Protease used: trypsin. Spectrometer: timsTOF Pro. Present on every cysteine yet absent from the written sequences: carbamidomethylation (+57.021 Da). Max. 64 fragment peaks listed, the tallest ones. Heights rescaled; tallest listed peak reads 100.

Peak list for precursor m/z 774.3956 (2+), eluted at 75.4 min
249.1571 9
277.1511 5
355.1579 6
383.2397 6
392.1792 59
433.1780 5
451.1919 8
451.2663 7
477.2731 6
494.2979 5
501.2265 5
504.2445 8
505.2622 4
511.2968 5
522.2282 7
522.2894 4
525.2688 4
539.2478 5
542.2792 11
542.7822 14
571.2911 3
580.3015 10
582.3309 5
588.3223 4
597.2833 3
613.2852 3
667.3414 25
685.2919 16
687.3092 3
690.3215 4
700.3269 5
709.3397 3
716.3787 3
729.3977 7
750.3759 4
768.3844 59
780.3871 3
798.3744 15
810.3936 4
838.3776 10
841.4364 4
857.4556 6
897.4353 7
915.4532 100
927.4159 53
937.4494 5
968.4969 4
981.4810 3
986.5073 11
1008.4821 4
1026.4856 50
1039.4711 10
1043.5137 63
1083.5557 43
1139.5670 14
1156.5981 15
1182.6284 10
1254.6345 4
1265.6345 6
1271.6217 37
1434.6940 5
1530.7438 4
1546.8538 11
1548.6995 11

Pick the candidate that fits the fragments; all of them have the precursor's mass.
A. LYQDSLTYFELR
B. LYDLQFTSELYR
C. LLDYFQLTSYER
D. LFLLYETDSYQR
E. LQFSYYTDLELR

Answer: B

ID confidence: very likely
Assigned peaks:
m/z 915.4532: y7
m/z 1043.5137: y8
m/z 392.1792: b3
m/z 768.3844: y6
m/z 1026.4856: y8-NH3
m/z 1271.6217: y10
m/z 667.3414: y5
m/z 1156.5981: y9
m/z 1139.5670: y9-NH3
m/z 580.3015: y4
m/z 249.1571: a2
m/z 504.2445: DLQF internal
m/z 451.2663: y3
m/z 897.4353: y7-H2O
m/z 277.1511: b2
m/z 1434.6940: y11
m/z 505.2622: b4
m/z 750.3759: y6-H2O
m/z 709.3397: y11-NH3 2+
m/z 780.3871: b6